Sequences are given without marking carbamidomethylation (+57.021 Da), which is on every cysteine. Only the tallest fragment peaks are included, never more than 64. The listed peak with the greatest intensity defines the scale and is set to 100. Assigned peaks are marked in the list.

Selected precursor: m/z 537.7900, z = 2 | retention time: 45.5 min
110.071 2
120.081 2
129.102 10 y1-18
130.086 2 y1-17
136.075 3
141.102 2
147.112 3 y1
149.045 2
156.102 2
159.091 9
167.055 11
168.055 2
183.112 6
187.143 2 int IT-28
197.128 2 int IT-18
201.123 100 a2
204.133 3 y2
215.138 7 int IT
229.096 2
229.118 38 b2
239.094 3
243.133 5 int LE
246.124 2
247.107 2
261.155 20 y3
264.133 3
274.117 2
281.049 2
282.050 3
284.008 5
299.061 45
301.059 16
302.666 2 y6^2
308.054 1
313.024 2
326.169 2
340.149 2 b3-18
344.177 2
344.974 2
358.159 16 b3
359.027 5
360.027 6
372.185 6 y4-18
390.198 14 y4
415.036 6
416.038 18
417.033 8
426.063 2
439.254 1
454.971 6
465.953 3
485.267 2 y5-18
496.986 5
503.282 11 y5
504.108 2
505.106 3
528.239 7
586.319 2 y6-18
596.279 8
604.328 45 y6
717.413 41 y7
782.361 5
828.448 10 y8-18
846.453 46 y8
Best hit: DLEITLEGGK
Confidence in the match: fairly high
Mods: none; Chemical formula: C46H79N11O18; Mass error: +4.6 ppm; Matched intensity: 64%; Bond coverage: 8 of 9; Protein: Fermitin family homolog 2 (FERMT2, Q96AC1); Position in protein: 352-361; Species: Homo sapiens; Measured neutral mass: 1073.565 Da; Order not fixed by the main ion series: D1-L2

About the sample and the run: Taxon: Homo sapiens. Fragmented using HCD.